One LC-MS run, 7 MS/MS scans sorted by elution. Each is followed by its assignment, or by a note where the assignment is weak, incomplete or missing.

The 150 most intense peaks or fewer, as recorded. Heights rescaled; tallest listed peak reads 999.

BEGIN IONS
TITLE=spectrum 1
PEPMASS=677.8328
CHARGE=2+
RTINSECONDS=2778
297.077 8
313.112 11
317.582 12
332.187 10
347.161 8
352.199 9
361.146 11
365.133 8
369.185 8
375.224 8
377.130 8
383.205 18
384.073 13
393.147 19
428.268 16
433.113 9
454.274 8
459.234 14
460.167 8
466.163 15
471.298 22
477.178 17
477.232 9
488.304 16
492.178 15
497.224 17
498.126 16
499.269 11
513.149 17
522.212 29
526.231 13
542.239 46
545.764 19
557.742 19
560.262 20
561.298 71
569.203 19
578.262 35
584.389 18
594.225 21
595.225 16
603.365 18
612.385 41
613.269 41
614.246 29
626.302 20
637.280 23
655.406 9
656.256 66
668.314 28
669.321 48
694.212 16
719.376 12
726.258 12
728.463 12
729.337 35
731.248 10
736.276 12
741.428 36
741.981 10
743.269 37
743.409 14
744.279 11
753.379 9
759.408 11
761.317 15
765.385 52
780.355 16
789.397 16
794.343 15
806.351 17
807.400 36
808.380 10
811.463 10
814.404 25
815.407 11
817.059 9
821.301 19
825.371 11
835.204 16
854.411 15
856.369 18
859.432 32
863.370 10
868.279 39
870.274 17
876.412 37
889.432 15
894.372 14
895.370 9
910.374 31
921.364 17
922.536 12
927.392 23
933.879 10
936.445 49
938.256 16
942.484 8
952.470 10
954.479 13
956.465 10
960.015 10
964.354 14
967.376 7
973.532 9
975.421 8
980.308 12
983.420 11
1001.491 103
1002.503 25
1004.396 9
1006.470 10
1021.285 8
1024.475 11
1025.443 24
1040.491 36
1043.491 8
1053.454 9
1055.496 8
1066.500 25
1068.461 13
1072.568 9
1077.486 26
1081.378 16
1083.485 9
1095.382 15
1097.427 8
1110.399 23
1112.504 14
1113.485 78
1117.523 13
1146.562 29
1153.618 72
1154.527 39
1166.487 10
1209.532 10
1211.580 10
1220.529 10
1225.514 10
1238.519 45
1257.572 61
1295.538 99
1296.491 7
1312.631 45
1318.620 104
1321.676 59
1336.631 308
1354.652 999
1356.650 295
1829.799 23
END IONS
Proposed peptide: KIWALEEENAK, carrying an aluminium ion in place of three protons (+23.958 Da) at an undetermined site, probability 40%
Matched peaks:
332.187	y3
614.246	y5
743.269	y6
856.369	y7
927.392	y8
1113.485	y9
428.268	b3
612.385	b5
741.428	b6
726.258	y6-NH3
910.374	y8-NH3
1209.532	y10-NH3
876.412	b7-H2O
560.262	b9-H2O++
584.389	a5
669.321	p-NH3++
1354.652	p
744.279	y6 isotope

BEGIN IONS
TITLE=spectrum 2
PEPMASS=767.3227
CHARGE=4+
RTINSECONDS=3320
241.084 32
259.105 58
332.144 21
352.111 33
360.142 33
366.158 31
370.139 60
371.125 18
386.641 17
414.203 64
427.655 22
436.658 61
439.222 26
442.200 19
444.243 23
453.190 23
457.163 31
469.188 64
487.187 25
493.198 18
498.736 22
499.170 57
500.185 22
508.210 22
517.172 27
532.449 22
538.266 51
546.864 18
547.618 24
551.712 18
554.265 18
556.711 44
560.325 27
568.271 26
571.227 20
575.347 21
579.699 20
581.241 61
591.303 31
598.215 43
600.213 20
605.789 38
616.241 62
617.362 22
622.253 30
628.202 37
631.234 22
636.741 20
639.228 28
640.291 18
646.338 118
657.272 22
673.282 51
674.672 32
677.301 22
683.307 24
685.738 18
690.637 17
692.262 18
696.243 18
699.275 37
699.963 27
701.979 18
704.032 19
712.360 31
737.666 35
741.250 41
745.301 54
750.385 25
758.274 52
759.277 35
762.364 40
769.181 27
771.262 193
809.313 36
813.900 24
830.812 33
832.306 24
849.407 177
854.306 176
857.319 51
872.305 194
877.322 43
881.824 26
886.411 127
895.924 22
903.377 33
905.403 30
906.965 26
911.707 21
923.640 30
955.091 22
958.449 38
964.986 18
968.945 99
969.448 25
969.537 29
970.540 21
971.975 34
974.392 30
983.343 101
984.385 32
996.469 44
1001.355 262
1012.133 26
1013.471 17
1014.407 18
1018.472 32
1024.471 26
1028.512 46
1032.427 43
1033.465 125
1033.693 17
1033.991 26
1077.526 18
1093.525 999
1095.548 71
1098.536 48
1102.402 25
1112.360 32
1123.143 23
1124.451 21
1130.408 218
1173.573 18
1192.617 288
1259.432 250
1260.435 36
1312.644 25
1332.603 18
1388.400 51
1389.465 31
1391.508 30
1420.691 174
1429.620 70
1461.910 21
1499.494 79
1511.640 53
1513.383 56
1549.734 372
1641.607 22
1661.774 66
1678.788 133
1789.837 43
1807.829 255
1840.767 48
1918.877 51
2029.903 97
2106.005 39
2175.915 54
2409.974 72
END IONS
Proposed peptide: RSS[Phospho]TSGDTEEEEEEEVVPFSSDEQKR, probability 30%; RS[Phospho]STSGDTEEEEEEEVVPFSSDEQKR, probability 25%; RSSTS[Phospho]GDTEEEEEEEVVPFSSDEQKR, probability 20%; RSST[Phospho]SGDTEEEEEEEVVPFSSDEQKR, probability 15%
Matched peaks (best match):
560.325	y4
762.364	y6
849.407	y7
996.469	y8
498.736	y8++
1093.525	y9
1192.617	y10
646.338	y11++
1420.691	y12
1549.734	y13
1678.788	y14
1807.829	y15
968.945	y16++
1033.465	y17++
771.262	b7
872.305	b8
436.658	b8++
1001.355	b9
1130.408	b10
1259.432	b11
538.266	y9-H2O++
1661.774	y14-NH3
1789.837	y15-H2O
1918.877	y16-H2O
1024.471	y17-H2O++
414.203	b4-H3PO4
673.282	b7-H3PO4
854.306	b8-H2O
427.655	b8-H2O++
903.377	b9-H3PO4
983.343	b9-H2O
1032.427	b10-H3PO4
581.241	b11-H3PO4++
685.738	b12-H2O++
1499.494	b13-H2O
1102.402	a10
360.142	int(TEE)
969.448	y16++ isotope
1260.435	b11 isotope

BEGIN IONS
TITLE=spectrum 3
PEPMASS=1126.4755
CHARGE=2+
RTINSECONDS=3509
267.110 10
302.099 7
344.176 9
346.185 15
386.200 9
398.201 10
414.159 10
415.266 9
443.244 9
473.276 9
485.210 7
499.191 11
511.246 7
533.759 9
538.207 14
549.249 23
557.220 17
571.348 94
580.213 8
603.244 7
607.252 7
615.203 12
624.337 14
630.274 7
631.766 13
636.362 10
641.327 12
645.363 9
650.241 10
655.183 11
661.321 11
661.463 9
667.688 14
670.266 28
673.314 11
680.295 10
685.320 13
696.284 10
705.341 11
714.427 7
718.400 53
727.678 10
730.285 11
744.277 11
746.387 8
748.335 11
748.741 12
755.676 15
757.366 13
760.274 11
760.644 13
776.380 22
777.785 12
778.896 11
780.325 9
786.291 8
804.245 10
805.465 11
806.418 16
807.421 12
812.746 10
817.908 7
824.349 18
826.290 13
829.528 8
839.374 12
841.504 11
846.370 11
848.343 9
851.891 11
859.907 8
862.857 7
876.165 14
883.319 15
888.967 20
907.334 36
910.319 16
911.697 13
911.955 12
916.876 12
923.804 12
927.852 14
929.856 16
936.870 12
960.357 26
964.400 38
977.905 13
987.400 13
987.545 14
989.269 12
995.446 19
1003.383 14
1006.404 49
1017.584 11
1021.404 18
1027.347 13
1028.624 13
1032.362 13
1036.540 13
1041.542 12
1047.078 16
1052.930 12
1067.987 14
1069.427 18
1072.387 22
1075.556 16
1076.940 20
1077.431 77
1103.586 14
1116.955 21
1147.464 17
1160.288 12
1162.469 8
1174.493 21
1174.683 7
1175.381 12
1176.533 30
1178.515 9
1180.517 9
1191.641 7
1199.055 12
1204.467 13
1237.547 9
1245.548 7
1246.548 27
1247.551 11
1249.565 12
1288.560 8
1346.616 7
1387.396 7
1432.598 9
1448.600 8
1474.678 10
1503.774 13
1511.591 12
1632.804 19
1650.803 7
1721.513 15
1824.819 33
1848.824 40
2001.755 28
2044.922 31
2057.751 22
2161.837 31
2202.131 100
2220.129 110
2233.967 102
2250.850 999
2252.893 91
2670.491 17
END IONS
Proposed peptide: no confident match

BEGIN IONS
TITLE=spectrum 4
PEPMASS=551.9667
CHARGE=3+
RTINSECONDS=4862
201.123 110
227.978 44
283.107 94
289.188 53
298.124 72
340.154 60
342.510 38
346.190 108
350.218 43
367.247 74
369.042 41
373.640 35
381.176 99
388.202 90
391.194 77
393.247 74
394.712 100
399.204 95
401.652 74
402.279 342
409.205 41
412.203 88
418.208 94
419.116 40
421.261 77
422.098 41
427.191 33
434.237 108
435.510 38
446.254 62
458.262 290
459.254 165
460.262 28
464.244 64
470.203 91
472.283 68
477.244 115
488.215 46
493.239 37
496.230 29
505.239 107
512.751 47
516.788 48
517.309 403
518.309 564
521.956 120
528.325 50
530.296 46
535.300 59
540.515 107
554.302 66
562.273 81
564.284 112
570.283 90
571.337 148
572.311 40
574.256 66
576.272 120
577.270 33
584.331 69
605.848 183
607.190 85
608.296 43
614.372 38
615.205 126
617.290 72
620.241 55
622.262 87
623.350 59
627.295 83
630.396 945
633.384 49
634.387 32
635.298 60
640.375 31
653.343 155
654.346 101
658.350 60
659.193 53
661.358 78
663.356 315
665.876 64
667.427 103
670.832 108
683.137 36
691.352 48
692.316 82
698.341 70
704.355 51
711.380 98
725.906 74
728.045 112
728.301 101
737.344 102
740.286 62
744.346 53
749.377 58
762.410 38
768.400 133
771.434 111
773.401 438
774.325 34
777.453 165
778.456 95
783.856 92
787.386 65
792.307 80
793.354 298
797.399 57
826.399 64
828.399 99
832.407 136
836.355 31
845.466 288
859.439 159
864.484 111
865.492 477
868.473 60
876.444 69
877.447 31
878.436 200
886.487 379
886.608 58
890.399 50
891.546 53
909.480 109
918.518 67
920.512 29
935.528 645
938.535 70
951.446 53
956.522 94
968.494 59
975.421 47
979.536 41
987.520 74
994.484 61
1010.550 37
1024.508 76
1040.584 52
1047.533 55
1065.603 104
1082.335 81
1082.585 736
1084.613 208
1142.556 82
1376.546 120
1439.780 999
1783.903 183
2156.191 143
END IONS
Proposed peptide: TLNN[Deamidated]KFASFIDKVR, probability 90%; TLN[Deamidated]NKFASFIDKVR, probability 5%
PTMs: deamidation on N4
Matched peaks (best match):
402.279	y3
517.309	y4
630.396	y5
777.453	y6
864.484	y7
935.528	y8
1082.585	y9
605.848	y10++
663.356	y11++
1439.780	y12
572.311	b5
1024.508	b9
512.751	b9++
918.518	y8-NH3
459.254	y8-H2O++
711.380	y12-H2O++
768.400	y13-NH3++
554.302	b5-H2O
859.439	b8-H2O
391.194	int(N[Deamidated]KF)
434.237	int(KFAS)
505.239	int(NN[Deamidated]KF)
778.456	y6 isotope

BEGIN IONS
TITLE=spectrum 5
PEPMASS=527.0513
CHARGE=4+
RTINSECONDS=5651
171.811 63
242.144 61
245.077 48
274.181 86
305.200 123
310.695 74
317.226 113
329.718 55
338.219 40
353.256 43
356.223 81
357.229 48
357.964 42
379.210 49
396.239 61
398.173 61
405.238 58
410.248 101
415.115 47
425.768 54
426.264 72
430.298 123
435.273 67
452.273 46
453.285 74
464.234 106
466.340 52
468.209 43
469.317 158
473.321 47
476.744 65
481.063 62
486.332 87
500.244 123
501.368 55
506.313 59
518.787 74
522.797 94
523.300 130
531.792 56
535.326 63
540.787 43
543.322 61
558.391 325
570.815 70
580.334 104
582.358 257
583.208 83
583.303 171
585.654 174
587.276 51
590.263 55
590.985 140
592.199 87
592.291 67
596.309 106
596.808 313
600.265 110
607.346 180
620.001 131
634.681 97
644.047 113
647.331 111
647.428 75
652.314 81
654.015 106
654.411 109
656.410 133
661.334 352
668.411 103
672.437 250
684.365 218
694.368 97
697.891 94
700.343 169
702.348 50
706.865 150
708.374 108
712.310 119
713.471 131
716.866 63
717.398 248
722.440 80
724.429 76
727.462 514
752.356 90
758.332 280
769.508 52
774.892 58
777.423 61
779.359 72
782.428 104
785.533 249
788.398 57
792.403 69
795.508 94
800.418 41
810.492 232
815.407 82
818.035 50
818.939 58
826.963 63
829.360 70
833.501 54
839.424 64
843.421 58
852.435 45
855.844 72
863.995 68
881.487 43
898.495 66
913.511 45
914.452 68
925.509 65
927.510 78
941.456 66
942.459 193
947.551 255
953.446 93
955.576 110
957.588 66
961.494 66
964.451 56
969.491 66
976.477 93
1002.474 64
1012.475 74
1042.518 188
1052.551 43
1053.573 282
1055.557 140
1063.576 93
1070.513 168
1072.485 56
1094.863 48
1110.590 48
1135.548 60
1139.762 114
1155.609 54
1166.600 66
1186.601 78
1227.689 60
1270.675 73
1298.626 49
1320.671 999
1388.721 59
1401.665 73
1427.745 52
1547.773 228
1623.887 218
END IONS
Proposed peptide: unknown

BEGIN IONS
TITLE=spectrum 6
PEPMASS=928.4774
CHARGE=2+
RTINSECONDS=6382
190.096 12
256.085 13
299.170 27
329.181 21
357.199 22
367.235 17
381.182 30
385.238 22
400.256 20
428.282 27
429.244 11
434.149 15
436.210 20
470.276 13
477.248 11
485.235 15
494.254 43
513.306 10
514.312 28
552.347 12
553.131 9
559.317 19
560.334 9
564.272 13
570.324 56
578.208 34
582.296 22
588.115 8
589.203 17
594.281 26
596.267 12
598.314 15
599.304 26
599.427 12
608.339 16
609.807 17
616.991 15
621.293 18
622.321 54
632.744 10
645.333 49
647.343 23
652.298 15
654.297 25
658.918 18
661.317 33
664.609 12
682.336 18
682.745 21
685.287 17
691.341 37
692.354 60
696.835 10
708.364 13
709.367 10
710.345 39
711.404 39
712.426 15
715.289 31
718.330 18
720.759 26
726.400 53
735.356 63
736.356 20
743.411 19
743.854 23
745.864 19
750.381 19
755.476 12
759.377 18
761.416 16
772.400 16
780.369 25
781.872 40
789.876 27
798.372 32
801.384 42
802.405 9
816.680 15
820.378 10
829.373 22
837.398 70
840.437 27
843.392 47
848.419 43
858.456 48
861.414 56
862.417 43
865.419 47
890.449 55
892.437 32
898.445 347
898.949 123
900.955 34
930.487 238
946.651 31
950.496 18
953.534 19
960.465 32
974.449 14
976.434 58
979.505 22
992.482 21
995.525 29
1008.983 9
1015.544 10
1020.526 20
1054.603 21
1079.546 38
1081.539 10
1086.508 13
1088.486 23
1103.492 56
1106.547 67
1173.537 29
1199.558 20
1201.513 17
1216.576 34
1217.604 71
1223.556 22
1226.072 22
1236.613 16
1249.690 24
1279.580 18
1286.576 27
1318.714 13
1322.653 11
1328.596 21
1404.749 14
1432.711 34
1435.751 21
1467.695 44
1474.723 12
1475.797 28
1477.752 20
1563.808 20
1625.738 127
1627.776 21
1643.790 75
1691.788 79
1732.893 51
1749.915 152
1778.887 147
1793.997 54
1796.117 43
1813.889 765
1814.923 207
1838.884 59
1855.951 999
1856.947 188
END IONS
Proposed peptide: VLQGLEIELQSQLSM[Oxidation]K plus an aluminium ion in place of three protons (+23.958 Da), site not determined, probability 40%
Matched peaks:
381.182	y3
494.254	y4
622.321	y5
837.398	y7
950.496	y8
1103.492	y9
1216.576	y10
1643.790	y14
691.341	y6-H2O
820.378	y7-NH3
1199.558	y10-NH3
1328.596	y11-NH3
1217.604	b11-NH3
1691.788	b15-H2O

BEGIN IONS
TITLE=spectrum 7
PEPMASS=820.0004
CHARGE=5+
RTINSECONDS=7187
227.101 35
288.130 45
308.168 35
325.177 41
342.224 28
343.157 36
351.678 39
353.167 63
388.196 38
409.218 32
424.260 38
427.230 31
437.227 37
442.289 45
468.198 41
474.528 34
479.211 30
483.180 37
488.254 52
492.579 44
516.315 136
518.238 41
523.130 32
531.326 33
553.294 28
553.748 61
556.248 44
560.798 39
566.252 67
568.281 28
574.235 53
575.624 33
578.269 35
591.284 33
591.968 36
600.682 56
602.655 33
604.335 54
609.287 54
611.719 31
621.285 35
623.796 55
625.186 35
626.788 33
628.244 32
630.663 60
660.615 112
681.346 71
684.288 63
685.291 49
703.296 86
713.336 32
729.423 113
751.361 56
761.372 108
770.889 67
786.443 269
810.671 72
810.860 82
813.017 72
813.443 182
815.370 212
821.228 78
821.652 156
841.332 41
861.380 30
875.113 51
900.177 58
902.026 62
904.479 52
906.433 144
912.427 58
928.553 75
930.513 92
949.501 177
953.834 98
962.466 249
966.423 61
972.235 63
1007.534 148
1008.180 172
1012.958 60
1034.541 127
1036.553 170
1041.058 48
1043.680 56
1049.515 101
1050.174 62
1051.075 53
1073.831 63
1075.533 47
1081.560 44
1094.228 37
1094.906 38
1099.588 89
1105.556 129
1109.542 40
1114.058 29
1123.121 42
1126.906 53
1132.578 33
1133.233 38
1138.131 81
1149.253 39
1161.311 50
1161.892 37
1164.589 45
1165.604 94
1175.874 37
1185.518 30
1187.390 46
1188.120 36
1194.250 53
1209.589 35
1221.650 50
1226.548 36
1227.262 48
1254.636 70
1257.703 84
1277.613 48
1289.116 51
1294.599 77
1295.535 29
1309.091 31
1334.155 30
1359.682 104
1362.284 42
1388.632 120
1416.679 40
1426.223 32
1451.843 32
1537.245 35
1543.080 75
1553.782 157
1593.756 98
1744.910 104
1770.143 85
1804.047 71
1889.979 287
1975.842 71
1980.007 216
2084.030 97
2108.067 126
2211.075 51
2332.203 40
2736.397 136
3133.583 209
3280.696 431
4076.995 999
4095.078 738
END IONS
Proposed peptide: HPDSHQLFIGNLPHEVDKSELKDFFQSYGNVVELR at M+1, probability 75%; HPDSHQLFIGNLPHEVDKSELKDFFQ[Deamidated]SYGNVVELR, probability 10%
Matched peaks (best match):
516.315	y4
729.423	y6
786.443	y7
949.501	y8
1036.553	y9
1164.589	y10
2736.397	y23
3133.583	y27
3280.696	y28
1094.228	y28+++
574.235	b5
815.370	b7
962.466	b8
1075.533	b9
623.796	b11++
1359.682	b12
1049.515	b27+++
684.288	b6-H2O
685.291	b6-H2O isotope

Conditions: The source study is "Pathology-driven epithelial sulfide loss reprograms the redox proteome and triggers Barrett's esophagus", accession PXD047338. The sample was prepared from Homo sapiens. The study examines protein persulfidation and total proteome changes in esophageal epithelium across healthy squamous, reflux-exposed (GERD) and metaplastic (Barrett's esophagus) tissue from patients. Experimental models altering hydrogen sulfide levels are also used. Proteolytic enzyme: trypsin. What were the spectra measured on? timsTOF Pro 2.